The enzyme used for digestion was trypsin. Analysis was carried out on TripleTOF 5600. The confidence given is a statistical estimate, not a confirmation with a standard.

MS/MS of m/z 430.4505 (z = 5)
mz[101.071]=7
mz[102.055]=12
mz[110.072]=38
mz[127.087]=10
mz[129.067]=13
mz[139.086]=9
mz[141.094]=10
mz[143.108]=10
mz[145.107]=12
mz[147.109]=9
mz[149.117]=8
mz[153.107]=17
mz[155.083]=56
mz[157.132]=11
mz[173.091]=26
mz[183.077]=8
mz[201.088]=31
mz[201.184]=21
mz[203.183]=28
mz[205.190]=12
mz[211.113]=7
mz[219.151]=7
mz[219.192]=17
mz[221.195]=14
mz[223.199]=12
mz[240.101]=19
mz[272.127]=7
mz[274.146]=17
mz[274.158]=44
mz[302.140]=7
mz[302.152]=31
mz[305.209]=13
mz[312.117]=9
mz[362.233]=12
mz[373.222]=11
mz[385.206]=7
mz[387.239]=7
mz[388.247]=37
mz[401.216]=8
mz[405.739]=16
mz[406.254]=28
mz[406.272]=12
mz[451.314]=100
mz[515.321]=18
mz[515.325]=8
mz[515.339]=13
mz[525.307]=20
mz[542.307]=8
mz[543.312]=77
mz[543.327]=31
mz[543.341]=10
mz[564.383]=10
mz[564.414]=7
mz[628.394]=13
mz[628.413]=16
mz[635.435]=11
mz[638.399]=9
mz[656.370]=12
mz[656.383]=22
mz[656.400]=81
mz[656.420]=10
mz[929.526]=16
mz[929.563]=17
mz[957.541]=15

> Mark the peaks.
m/z 101.071: imm(Q)
m/z 102.055: imm(E)
m/z 110.072: imm(H)
m/z 305.209: cleaved tag
m/z 385.206: internal-AEAL
m/z 401.216: internal-PGFV
m/z 405.739: b(5)(2+)
m/z 406.254: b(1)
m/z 451.314: y(1)
m/z 515.325: a(2)
m/z 525.307: b(2)-H2O
m/z 543.312: b(2)
m/z 628.413: a(3)
m/z 635.435: y(3)
m/z 638.399: b(3)-H2O
m/z 656.400: b(3)
m/z 957.541: b(6)

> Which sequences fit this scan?
[iTRAQ8plex]-THLPGFVEQAEALK[iTRAQ8plex]
Confidence in the match: very high, 99%

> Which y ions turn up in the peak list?
y1 and y3.

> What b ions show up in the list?
b1, b2, b3, b5 and b6.

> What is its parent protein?
Peroxiredoxin-5 (A0ABI7YRC6), residues 49 to 62.